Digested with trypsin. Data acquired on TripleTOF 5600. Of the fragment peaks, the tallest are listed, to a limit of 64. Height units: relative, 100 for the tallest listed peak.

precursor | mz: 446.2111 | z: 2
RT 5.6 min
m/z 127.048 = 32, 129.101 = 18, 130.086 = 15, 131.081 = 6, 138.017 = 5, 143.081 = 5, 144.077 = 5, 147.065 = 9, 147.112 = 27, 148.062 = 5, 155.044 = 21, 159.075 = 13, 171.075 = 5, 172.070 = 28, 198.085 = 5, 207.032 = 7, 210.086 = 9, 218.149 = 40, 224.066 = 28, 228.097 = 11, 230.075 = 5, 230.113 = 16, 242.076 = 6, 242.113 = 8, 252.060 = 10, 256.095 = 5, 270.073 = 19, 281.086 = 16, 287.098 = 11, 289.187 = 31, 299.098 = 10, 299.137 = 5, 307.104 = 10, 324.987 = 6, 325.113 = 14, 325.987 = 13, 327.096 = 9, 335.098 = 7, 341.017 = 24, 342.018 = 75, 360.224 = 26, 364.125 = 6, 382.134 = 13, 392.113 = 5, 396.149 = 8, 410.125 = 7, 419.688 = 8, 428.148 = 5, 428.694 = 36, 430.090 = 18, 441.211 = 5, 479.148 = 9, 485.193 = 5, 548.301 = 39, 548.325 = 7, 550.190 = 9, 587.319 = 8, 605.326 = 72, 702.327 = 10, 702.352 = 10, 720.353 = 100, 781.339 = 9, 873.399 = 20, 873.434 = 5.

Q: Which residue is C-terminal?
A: The residue is lysine (K).

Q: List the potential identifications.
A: GNDGTSAAAK [99%]

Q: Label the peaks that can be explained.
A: 129.101: y1-H2O | 130.086: y1-NH3 | 131.081: internal-GT-CO | 143.081: internal-AA | 144.077: a2 | 147.112: y1 | 155.044: b2-NH3 | 159.075: internal-GT | 172.070: b2 | 218.149: y2 | 230.075: internal-ND | 230.113: internal-SAA | 270.073: b3-NH3 | 287.098: b3 | 289.187: y3 | 327.096: b4-NH3 | 360.224: y4 | 428.148: b5-NH3 | 548.301: y6 | 587.319: y7-H2O | 605.326: y7 | 702.352: y8-H2O | 720.353: y8

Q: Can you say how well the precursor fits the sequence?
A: By calculation the m/z is 446.2120, which means an error of -1.9 ppm.

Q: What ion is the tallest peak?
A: It is y8 at m/z 720.353: the last 8 residues (DGTSAAAK), charge 1+.